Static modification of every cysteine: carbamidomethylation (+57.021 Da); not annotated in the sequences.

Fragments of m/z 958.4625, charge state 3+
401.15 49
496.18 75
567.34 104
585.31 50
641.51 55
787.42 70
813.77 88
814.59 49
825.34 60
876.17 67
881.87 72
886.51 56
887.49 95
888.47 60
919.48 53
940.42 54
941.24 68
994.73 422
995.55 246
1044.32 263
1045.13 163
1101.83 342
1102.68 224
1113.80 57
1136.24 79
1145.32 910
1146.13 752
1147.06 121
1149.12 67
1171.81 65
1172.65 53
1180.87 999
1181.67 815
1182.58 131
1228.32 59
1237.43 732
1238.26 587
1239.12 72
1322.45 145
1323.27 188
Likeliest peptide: TEGLLASDVSCDTGSVTTKPSVTVSM(ox)SK
Conf.: probable
Mods: oxidation on M26
Formula: C117H201N31O48S2
Calculated mass: 2872.3682 Da
Mass error: -0.9 ppm
Backbone bonds with an ion: 9 of 27
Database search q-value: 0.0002
Protein: Uncharacterized protein (CHLRE_07g321400v5, A0A2K3DJ22)
Location: 1718-1745
Measured neutral mass: 2872.366 Da
Labelled peaks:
401.15 49 b4
496.18 75 b5-H2O
567.34 104 y5
585.31 50 b6
641.51 55 y12++
787.42 70 b8
813.77 88 y16++
814.59 49 n/a
825.34 60 y24+++
876.17 67 n/a
881.87 72 y26+++
886.51 56 b9
887.49 95 n/a
888.47 60 n/a
919.48 53 n/a
940.42 54 n/a
941.24 68 n/a
994.73 422 y19++
995.55 246 n/a
1044.32 263 y20++
1045.13 163 n/a
1101.83 342 y21++
1102.68 224 n/a
1113.80 57 n/a
1136.24 79 y22-H2O++
1145.32 910 y22++
1146.13 752 n/a
1147.06 121 n/a
1149.12 67 n/a
1171.81 65 y23-H2O++
1172.65 53 n/a
1180.87 999 y23++ or y11
1181.67 815 n/a
1182.58 131 n/a
1228.32 59 y24-H2O++
1237.43 732 y24++
1238.26 587 n/a
1239.12 72 n/a
1322.45 145 y26++
1323.27 188 n/a

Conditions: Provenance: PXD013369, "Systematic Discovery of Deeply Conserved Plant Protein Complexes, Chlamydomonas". The sample is from Chlamydomonas reinhardtii. Sample conditions: run type: fraction series; strain: UTEX 2337 (cell wall-less); material: whole cells; extract: nuclear extract (CelLytic PN kit); method: size exclusion fractionation (BioSep-SEC-s4000), Orbitrap Fusion; fraction: 14. Digestion: trypsin. The fragment scans are low resolution (about ±0.5 m/z).